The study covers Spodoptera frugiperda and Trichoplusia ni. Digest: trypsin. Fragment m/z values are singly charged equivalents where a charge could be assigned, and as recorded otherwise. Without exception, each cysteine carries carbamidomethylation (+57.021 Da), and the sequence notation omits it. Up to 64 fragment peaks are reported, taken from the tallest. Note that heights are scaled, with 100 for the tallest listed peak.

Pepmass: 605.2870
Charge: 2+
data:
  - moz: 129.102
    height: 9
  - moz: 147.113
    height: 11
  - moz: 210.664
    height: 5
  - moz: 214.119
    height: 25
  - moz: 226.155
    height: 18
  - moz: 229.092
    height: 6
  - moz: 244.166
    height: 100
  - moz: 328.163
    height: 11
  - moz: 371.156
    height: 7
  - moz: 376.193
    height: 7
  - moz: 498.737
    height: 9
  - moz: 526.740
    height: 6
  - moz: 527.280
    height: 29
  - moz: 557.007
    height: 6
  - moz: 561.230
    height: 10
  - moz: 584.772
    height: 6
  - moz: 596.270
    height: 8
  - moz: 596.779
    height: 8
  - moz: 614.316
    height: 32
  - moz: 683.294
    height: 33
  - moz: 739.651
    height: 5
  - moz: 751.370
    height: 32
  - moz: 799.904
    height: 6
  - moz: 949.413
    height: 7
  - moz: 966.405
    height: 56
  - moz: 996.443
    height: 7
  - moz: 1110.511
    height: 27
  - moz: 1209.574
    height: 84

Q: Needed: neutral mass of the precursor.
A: The expression (m/z − 1.00728) × 2 evaluates to 1208.559 Da.

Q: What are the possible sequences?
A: VNNMHSPGEPK
ID confidence: 99%

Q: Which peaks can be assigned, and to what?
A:
244.17 → y2
1209.57 → precursor
966.41 → b9
683.29 → b6
751.37 → y7
614.32 → y6
527.28 → y5
1110.51 → y10
214.12 → b2
226.16 → y2-H2O
328.16 → b3
147.11 → y1
129.10 → y1-H2O
498.74 → y9^2
596.78 → precursor-NH3^2
596.27 → b5
371.16 → internal-SPGE
996.44 → y9
376.19 → y7^2
229.09 → internal-NN

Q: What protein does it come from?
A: SFRICE_002289 (SFRICE_002289, A0A2H1WPJ2, Spodoptera frugiperda), residues 450 to 460 (other genes whose proteins hold it: 2).

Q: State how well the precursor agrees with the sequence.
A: Calculated m/z: 605.2877; error: -1.1 ppm.